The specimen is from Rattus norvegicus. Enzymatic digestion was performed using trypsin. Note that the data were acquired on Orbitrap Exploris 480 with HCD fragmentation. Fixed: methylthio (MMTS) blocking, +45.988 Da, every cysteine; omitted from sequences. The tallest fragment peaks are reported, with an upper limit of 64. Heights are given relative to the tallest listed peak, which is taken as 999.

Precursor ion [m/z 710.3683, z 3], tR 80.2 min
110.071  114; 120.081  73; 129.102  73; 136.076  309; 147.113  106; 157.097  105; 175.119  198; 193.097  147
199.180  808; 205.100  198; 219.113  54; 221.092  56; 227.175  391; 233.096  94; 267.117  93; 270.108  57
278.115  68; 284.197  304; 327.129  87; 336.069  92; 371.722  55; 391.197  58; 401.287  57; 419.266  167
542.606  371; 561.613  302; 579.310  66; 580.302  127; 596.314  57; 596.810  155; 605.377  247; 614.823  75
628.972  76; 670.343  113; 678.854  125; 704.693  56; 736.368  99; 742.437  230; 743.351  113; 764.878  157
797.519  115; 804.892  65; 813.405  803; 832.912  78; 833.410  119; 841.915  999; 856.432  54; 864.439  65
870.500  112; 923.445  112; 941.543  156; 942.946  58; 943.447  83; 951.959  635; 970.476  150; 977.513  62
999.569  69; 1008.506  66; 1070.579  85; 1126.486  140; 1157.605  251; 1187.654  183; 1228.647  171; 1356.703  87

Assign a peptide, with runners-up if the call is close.
LLGYGPGDQASEAQHGFLLR, confident

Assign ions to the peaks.
- y1 +R, 175.119
- y3 +LL, 401.287
- y5 +GF, 605.377
- y6 +H, 742.437
- y6++, 371.722
- y7 +Q, 870.500
- y9 +EA, 1070.579
- y10 +S, 1157.605
- y10++, 579.310
- y11 +A, 1228.647
- y11++, 614.823
- y12 +Q, 1356.703
- y12++, 678.854
- y13++ +D, 736.368
- y14++ +G, 764.878
- y15++ +P, 813.405
- y16++ +G, 841.915
- y17++ +Y, 923.445
- y18++ +G, 951.959
- y19++ +L, 1008.506
- b2 +LL, 227.175
- b3 +G, 284.197
- y12-NH3++, 670.343
- y15-NH3++, 804.892
- y16-H2O++, 832.912
- y16-NH3++, 833.410
- y18-H2O++, 942.946
- y18-NH3++, 943.447
- a2, 199.180
- precursor-NH3+++, 704.693
- internal-GY-CO, 193.097
- internal-GY, 221.092
- internal-PGD, 270.108
- internal-GYG, 278.115
- internal-GPGD, 327.129
- internal-LGYG, 391.197
- imm H, 110.071
- imm F, 120.081
- imm Y, 136.076

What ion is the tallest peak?
The m/z 841.915 peak is y16++, meaning the last 16 residues (GPGDQASEAQHGFLLR), charge 2+.